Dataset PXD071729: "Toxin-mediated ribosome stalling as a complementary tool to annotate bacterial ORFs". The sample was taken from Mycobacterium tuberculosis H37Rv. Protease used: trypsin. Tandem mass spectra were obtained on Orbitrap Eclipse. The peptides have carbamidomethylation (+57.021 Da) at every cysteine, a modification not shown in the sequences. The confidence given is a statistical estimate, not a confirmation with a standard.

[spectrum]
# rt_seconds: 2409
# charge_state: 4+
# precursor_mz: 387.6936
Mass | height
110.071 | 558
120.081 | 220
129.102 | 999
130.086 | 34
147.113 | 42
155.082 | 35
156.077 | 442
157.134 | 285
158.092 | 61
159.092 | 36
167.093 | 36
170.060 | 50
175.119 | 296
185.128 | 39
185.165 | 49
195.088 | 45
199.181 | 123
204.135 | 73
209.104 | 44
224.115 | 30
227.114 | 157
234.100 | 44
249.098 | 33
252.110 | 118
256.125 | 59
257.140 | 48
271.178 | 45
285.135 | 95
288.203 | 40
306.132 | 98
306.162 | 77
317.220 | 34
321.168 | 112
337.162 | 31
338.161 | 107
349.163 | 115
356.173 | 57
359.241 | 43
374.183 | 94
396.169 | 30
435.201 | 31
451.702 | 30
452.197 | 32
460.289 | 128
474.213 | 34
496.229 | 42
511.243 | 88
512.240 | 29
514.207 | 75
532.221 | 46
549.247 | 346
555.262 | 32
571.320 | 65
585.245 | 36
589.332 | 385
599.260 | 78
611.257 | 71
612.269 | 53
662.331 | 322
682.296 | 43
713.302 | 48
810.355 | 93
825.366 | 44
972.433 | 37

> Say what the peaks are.
156.077 → y_1 +H
227.114 → y_2 +A
374.183 → y_3 +F
511.243 → y_4 +H
256.125 → y_4^2
825.366 → y_7 +DAQ
972.433 → y_8 +F
612.269 → y_11^2 +GGH
209.104 → y_2-H2O
356.173 → y_3-H2O
252.110 → int(GGH)
337.162 → int(AQH)
349.163 → int(PGGH)
496.229 → int(PGGHF)
611.257 → int(PGGHFD)
110.071 → H immonium
120.081 → F immonium

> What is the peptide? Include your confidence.
VKPGGHFDAQHFAH
ID confidence: 0.99

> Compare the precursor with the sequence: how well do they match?
The expected m/z is 387.6930, making the error +1.5 ppm.

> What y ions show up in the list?
y1, y2, y3, y4, y7, y8 and y11.